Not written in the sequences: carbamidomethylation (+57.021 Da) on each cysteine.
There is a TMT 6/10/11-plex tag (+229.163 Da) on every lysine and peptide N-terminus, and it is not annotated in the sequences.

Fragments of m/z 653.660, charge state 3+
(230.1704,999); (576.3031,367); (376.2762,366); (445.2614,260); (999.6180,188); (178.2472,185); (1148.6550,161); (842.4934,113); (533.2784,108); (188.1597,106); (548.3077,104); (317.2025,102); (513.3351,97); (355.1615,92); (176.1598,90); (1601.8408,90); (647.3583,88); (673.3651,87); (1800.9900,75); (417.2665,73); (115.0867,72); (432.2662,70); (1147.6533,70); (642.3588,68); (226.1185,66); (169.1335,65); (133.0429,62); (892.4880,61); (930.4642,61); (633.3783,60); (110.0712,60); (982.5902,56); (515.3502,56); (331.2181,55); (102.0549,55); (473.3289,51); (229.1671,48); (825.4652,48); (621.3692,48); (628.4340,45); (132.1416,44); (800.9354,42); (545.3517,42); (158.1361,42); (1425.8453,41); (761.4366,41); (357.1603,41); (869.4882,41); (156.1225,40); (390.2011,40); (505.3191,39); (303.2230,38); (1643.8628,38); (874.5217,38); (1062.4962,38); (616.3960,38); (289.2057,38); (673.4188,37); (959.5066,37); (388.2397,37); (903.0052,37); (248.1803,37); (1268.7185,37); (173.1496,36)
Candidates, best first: {"SQMPQECPVCHK": "99%"}
Theoretical neutral mass: 1957.9578 Da
Matched intensity: 48%
Cleavages seen: 7 of 11
Protein's organism: Homo sapiens
Precursor neutral mass: 1957.958 Da
Peaks accounted for: 102.0549 is immonium E | 110.0712 is immonium H | 133.0429 is immonium C(cam) | 230.1704 is cleaved tag | 289.2057 is a1 | 317.2025 is b1 | 355.1615 is internal PQE | 357.1603 is internal QMP | 376.2762 is y1 | 417.2665 is a2 | 445.2614 is b2 | 513.3351 is y2 | 548.3077 is a3 | 576.3031 is b3 | 869.4882 is y5 | 930.4642 is b6

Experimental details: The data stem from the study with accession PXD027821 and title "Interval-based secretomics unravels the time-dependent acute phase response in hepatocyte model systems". Sample: Homo sapiens. enzyme=trypsin. For these measurements the instrument was Q Exactive.